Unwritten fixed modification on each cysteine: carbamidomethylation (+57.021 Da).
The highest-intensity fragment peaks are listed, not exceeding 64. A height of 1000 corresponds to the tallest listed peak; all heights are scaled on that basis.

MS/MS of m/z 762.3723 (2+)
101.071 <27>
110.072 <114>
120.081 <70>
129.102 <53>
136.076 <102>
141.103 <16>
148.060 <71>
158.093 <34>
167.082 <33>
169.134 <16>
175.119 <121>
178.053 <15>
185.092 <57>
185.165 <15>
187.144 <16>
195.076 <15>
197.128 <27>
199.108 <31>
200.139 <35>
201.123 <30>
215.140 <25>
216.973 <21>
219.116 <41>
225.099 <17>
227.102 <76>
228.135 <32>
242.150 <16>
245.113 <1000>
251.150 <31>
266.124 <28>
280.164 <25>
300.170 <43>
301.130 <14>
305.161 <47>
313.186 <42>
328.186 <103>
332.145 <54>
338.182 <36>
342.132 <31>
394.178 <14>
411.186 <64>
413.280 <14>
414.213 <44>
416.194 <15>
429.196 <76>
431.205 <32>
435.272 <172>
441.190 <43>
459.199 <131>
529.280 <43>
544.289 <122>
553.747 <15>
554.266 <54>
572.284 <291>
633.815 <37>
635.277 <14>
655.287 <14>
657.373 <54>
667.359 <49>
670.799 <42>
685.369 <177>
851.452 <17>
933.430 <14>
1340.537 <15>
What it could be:
#1 SFSHLLPSPEPSPE (prob. 99%)
Mods: none
Error: -0.2 ppm
Bond coverage: 8 of 13
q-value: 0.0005
Precursor neutral mass: 1522.730 Da
Cleavage: one end was not made by the enzyme
What each peak is:
110.072,immonium H
120.081,immonium F
148.060,y1
167.082,int PS-H2O
185.092,int PS
225.099,int SH
227.102,y2-H2O
245.113,y2
251.150,int HL
332.145,y3
338.182,int SHL
411.186,y4-H2O
429.196,y4
431.205,a4
441.190,b4-H2O
459.199,b4
544.289,a5
554.266,b5-H2O
572.284,b5
655.287,y6
657.373,a6
667.359,b6-H2O
685.369,b6

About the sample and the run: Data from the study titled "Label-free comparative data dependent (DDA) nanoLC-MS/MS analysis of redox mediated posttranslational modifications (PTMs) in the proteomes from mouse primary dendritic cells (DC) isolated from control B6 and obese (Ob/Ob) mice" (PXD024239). The sample analysed here came from Mus musculus. Proteins were cut into peptides with trypsin. Mass spectrometer used: Q Exactive HF.